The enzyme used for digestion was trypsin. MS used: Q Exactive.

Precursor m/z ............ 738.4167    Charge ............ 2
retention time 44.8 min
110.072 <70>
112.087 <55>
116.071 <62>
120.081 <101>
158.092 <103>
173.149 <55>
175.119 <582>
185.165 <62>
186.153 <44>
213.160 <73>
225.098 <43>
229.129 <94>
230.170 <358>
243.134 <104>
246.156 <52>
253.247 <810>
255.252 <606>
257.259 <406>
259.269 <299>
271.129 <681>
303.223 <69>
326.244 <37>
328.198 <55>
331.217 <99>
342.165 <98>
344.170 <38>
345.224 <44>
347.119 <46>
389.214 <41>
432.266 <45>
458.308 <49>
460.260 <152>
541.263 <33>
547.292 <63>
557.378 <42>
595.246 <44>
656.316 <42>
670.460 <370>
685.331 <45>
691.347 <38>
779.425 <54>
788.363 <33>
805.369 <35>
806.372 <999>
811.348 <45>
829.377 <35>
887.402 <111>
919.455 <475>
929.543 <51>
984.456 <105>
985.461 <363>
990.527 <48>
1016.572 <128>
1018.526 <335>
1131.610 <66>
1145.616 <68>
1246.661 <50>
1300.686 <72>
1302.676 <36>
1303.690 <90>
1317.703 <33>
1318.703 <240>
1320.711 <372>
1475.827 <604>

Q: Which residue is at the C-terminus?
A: That is arginine (R).

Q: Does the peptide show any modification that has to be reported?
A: Yes (a TMT 6/10/11-plex tag on the N-terminus).

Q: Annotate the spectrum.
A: 175.119: y1 +R | 246.156: y2 +A | 345.224: y3 +V | 458.308: y4 +I | 557.378: y5 +V | 670.460: y6 +I | 929.543: y9 +GSD | 1016.572: y10 +S | 1145.616: y11 +E | 331.217: b1 +[TMT6plex]-T | 460.260: b2 +E | 547.292: b3 +S | 691.347: b5 +GS | 806.372: b6 +D | 919.455: b7 +I | 1018.526: b8 +V | 1131.610: b9 +I | 158.092: y1-NH3 | 229.129: y2-NH3 | 328.198: y3-NH3 | 788.363: b6-H2O | 303.223: a1 | 432.266: a2 | 990.527: a8 | 1475.827: prec | 326.244: internal IVI | 347.119: internal SGSD | 112.087: immonium R-NH3 | 230.170: whole tag

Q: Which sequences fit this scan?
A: [TMT6plex]-TESGSDIVIVAR
P(correct): 99%

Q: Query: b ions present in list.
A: b1, b2, b3, b5, b6, b7, b8 and b9.

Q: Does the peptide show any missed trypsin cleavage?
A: No missed sites.

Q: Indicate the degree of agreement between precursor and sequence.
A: The error is -0.4 ppm, given a calculated m/z of 738.4170.